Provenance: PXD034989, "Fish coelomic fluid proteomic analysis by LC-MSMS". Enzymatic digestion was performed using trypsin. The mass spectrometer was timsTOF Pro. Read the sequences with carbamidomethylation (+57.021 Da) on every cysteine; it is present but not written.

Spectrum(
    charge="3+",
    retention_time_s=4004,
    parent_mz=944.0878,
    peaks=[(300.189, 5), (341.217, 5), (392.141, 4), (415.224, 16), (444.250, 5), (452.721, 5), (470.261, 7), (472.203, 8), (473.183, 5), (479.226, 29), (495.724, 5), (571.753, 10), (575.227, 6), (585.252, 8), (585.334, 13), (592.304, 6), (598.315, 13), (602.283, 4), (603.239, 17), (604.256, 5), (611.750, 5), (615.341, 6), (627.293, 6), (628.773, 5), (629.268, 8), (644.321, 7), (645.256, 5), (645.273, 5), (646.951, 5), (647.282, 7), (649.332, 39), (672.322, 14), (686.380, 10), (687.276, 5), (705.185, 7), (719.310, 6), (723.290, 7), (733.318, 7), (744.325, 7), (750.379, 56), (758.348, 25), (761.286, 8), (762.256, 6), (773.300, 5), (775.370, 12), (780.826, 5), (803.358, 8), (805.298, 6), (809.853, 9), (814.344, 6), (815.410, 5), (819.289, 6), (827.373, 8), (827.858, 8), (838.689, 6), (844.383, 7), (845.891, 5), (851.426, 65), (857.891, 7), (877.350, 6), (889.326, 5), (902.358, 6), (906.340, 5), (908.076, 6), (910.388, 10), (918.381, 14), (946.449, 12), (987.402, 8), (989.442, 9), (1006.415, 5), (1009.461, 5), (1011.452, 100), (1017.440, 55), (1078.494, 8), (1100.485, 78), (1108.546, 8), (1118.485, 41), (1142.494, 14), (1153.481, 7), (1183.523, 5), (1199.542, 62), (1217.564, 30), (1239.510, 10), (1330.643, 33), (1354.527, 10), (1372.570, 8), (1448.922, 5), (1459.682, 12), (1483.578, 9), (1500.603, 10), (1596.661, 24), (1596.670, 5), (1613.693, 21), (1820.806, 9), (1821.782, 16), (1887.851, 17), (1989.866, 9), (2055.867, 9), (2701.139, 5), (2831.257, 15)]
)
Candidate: IVQEQCCVTVLEDNMCTTGINM(ox)AK
Assignment confidence: 0.99
Formula: C113H192N32O42S5; Calculated monoisotopic mass: 2829.2475 Da; Precursor mass error: -2.1 ppm; Bond coverage: 18 of 23; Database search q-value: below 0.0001; Protein: Fibulin-1 (fbln1, A0A8D0D4E3); Location: 56-79; Observed mass: 2829.242 Da; Residues whose order the peaks leave open: I1-Q3, N21-K24
Annotated peaks: 300.189 is internal VTV; 341.217 is b3; 470.261 is b4; 472.203 is internal LEDN; 479.226 is y4; 571.753 is y10^2; 585.334 is y6-CH4SO; 592.304 is y5; 598.315 is b5; 628.773 is y11^2; 649.332 is y6; 686.380 is y7-CH4SO; 750.379 is y7; 758.348 is b6; 851.426 is y8; 918.381 is b7; 1011.452 is y9; 1017.440 is b8; 1078.494 is y10-CH4SO; 1100.485 is b9-H2O; 1118.485 is b9; 1142.494 is y10; 1199.542 is b10-H2O; 1217.564 is b10; 1239.510 is y11-NH3; 1330.643 is b11; 1354.527 is y12-NH3; 1459.682 is b12; 1483.578 is y13-NH3; 1500.603 is y13; 1596.670 is y14-NH3; 1613.693 is y14; 2055.867 is y18-NH3